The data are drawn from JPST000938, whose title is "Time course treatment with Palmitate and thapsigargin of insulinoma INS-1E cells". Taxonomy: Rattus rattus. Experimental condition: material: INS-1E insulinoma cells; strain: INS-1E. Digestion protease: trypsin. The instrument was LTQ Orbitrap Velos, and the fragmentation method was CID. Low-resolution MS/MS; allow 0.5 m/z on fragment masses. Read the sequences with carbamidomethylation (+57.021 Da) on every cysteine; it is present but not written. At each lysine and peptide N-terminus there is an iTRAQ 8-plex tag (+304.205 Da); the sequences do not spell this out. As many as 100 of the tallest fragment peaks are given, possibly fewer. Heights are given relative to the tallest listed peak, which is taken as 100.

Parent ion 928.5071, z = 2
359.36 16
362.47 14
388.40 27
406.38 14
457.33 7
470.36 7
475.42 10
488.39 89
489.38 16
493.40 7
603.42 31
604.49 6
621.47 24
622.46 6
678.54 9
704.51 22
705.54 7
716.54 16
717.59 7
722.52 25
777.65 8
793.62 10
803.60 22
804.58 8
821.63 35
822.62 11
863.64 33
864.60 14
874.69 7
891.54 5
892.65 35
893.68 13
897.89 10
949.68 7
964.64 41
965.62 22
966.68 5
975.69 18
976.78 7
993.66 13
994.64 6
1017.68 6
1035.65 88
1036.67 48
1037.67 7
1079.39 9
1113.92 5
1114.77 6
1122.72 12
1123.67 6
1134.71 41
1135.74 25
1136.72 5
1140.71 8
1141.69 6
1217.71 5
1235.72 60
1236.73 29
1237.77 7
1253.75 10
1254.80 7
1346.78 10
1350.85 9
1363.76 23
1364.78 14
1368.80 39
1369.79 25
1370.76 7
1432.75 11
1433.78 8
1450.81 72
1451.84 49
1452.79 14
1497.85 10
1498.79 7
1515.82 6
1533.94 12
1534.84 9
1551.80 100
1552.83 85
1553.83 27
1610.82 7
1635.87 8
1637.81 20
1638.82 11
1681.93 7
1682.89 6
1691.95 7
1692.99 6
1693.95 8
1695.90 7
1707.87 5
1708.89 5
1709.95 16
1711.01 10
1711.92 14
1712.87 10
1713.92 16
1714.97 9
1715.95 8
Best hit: TSQTVATFLDELAR
Certainty: 99%
Mods: only the fixed ones; Intensity explained: 64%; From protein: Thimet oligopeptidase (Thop1, P24155); Measured neutral mass: 1855.000 Da; Residues the ladder does not order: none
Peak labels: 359.36 y3, 488.39 y4, 603.42 y5, 716.54 y6, 863.64 y7, 964.64 y8, 1035.65 y9, 1134.71 y10, 1235.72 y11, 1363.76 y12, 1450.81 y13, 406.38 b1, 493.40 b2, 621.47 b3, 722.52 b4, 821.63 b5, 892.65 b6, 993.66 b7, 1140.71 b8, 1253.75 b9, 1368.80 b10, 1497.85 b11, 1610.82 b12, 1681.93 b13, 470.36 y4-H2O, 1017.68 y9-H2O, 1217.71 y11-H2O, 1346.78 y12-NH3, 475.42 b2-H2O, 704.51 b4-H2O, 803.60 b5-H2O, 874.69 b6-H2O, 975.69 b7-H2O, 1122.72 b8-H2O, 1350.85 b10-H2O, 793.62 a5, 489.38 y4 13C, 622.46 b3 13C, 717.59 y6 13C, 822.62 b5 13C, 893.68 b6 13C, 965.62 y8 13C, 994.64 b7 13C, 1036.67 y9 13C, 1135.74 y10 13C, 1141.69 b8 13C, 1254.80 b9 13C, 1364.78 y12 13C, 1369.79 b10 13C, 1451.84 y13 13C, 1498.79 b11 13C, 1682.89 b13 13C